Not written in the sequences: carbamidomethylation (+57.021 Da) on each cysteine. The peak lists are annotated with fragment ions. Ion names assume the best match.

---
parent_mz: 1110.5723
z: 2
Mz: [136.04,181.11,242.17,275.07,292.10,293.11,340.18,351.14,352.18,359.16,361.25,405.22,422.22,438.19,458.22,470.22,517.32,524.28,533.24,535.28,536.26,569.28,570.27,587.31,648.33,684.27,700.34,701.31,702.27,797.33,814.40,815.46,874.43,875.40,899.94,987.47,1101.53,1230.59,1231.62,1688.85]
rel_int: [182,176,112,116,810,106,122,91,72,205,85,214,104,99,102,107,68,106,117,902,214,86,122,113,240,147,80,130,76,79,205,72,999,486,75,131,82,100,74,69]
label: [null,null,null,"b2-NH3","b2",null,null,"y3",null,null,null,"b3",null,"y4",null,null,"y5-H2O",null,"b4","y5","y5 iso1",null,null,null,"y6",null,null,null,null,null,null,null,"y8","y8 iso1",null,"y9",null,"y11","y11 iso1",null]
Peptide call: YQIQPFNVENIPELPSGFK - confident, 99%
Molecular formula: C104H154N24O30
Calculated mass: 2219.1263 Da
Backbone bonds with an ion: 10 of 18
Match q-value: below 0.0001
From protein: Transglutaminase-like (Tery_1534, Q115K9)
Organism: Trichodesmium erythraeum
Residues the ladder does not order: Y1-Q2, P5-V8, E9-N10, P12-E13, G17-K19

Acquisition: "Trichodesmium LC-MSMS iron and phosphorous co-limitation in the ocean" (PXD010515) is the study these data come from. This one is from Trichodesmium erythraeum IMS101. Recorded for this sample: strain: IMS101. Enzyme: trypsin. Note that the instrument was Orbitrap Fusion. The fragment scans are low resolution (about ±0.5 m/z).